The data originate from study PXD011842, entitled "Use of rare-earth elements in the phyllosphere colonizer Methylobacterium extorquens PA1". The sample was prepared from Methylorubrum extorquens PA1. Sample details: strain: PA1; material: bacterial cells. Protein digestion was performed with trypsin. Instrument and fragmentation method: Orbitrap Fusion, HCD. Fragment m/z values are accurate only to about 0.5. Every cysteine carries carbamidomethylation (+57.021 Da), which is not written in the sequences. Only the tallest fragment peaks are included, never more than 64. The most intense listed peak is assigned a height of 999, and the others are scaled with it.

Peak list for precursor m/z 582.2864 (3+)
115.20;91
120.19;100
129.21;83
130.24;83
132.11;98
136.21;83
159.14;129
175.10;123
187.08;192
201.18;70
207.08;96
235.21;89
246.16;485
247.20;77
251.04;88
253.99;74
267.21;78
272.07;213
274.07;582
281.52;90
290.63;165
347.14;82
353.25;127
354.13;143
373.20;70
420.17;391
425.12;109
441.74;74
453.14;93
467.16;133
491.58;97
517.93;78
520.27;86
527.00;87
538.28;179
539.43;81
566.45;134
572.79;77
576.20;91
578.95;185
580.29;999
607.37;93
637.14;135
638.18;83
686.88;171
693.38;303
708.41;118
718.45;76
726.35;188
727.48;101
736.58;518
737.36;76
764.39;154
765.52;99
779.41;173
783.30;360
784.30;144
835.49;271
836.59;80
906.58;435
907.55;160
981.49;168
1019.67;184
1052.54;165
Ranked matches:
1. SWVSEHLAAAICGTSR: 0.99
PTMs: only the fixed ones; Chemical formula: C74H117N23O24S; Calculated mass: 1743.8363 Da; Precursor error: +0.6 ppm; Matched intensity: 61%; Backbone bonds with an ion: 11 of 15
What each peak is:
y1	175.10
y4	420.17
y5	580.29
y5++	290.63
y6	693.38
y7	764.39
y8	835.49
y9	906.58
y10	1019.67
y11++	578.95
y13++	686.88
y14++	736.58
b2	274.07
b3	373.20
b6	726.35
b9	981.49
b10	1052.54
b10++	527.00
b6-H2O	708.41
b10-H2O++	517.93
a2	246.16
b9++ or y14+++	491.58
imm. W	159.14
b6 isotope	727.48
y7 isotope	765.52
y8 isotope	836.59
y9 isotope	907.55